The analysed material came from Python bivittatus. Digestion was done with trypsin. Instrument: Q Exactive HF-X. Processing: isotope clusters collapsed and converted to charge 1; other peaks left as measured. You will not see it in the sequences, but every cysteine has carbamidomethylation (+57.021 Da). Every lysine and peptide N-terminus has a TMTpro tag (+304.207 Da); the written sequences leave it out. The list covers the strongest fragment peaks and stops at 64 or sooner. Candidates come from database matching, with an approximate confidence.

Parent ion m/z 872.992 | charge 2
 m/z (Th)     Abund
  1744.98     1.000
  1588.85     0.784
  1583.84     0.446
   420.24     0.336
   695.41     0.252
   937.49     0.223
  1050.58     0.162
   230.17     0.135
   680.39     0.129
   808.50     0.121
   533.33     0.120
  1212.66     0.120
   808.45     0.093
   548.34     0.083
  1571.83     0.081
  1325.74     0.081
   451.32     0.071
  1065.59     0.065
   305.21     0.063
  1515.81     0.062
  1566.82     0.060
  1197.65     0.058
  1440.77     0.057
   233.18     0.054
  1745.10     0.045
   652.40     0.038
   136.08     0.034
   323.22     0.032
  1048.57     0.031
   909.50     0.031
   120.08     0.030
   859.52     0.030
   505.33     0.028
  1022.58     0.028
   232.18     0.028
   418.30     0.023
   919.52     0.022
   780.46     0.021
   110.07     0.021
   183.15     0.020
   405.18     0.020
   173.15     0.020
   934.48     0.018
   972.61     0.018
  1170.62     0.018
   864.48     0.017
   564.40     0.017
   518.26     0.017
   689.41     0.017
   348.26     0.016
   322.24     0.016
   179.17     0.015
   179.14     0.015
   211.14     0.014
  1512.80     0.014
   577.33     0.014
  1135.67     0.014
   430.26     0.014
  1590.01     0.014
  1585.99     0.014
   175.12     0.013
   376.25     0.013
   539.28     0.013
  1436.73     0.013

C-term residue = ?
K (lysine).

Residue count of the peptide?
Residue count: 9.

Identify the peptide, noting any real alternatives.
DIFQEIFD[Dehydrated]K [90%]

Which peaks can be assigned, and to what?
120.08 [immonium F]; 305.21 [tag ion]; 405.18 [internal-FQE]; 420.24 [b1]; 451.32 [y1]; 505.33 [a2]; 518.26 [internal-IFQE]; 533.33 [b2]; 548.34 [y2]; 652.40 [a3]; 680.39 [b3]; 695.41 [y3]; 780.46 [a4]; 808.45 [b4]; 864.48 [prec-NH3++]; 919.52 [y5-H2O]; 1022.58 [a6]; 1048.57 [y6-NH3]; 1050.58 [b6]; 1065.59 [y6]; 1197.65 [b7]; 1212.66 [y7]; 1325.74 [y8]; 1744.98 [prec]